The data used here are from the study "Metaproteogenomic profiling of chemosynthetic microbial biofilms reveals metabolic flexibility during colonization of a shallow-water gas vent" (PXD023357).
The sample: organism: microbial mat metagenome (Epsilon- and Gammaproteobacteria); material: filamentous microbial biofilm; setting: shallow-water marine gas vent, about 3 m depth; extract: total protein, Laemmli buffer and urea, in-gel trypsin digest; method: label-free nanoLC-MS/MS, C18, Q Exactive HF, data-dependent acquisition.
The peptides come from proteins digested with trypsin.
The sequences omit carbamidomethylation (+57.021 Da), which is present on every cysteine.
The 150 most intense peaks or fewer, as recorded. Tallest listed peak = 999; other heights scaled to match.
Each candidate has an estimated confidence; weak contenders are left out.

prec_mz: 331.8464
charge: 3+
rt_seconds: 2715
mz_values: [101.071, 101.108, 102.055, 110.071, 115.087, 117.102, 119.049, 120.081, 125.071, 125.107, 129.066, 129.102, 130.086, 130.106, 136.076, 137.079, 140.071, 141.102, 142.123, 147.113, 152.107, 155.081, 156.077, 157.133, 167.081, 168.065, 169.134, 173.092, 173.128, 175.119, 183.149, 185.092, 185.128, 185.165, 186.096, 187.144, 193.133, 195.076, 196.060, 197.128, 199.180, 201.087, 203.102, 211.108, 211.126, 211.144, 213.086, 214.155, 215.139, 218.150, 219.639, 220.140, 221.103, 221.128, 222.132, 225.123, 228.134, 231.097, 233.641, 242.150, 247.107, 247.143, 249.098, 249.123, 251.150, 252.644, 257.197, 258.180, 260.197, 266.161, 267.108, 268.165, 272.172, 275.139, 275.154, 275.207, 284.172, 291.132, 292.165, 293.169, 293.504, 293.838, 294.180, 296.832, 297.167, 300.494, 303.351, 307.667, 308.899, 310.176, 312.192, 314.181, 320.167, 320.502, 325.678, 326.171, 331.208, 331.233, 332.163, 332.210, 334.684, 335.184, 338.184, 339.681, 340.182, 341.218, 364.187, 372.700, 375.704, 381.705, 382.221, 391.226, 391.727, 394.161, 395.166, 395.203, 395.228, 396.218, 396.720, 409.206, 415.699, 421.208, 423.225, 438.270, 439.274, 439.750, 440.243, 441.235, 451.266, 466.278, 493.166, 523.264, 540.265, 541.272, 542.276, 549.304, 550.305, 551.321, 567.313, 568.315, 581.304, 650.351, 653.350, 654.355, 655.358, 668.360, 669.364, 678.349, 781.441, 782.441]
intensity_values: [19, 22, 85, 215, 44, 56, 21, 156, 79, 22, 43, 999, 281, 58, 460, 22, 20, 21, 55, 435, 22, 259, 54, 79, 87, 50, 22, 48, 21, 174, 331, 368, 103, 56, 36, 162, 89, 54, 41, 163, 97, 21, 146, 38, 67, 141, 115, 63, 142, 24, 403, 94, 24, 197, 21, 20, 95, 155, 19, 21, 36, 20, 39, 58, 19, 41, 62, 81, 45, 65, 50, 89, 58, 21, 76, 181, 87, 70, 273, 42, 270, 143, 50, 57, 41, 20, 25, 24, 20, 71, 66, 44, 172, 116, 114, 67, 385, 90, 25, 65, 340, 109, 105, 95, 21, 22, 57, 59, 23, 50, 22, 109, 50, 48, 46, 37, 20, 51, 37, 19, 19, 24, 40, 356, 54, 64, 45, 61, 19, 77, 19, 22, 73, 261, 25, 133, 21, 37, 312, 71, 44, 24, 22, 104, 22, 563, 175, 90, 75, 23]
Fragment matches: y1 +K at 147.113; y2 +K at 275.207; y3 +Y at 438.270; y3++ at 219.639; y4 +E at 567.313; y5 +T at 668.360; y5++ at 334.684; y6 +L at 781.441; y6++ at 391.226; y7++ +P at 439.750; y7+++ at 293.504; b2 +DP at 213.086; b3 +L at 326.171; y1-H2O at 129.102; y1-NH3 at 130.086; y2-H2O at 257.197; y2-NH3 at 258.180; y3-NH3++ at 211.126; y4-H2O at 549.304; y4-H2O++ at 275.154; y5-H2O at 650.351; y5-H2O++ at 325.678; y6-H2O++ at 382.221; b2-H2O at 195.076; b4-H2O at 409.206; b7-NH3++ at 415.699; a2 at 185.092; int PLT-H2O at 294.180; int PLT at 312.192; int TEY at 394.161; int EYK at 421.208; int PLTE at 441.235; immonium K at 101.108; immonium E at 102.055; immonium Y at 136.076; y1-H2O M+1 at 130.106; immonium Y M+1 at 137.079; a2 M+1 at 186.096; y3++ M+1 at 220.140; y7+++ M+1 at 293.838; y5++ M+1 at 335.184; y6++ M+1 at 391.727; y3 M+1 at 439.274; y4-H2O M+1 at 550.305; y4 M+1 at 568.315; y5 M+1 at 669.364; y6 M+1 at 782.441
Match: DPLTEYKK
Confidence in the match: confident
Calculated mass: 992.5179 Da | Mass error: -0.5 ppm | Share of listed intensity explained: 50% | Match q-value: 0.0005 | Observed mass: 992.517 Da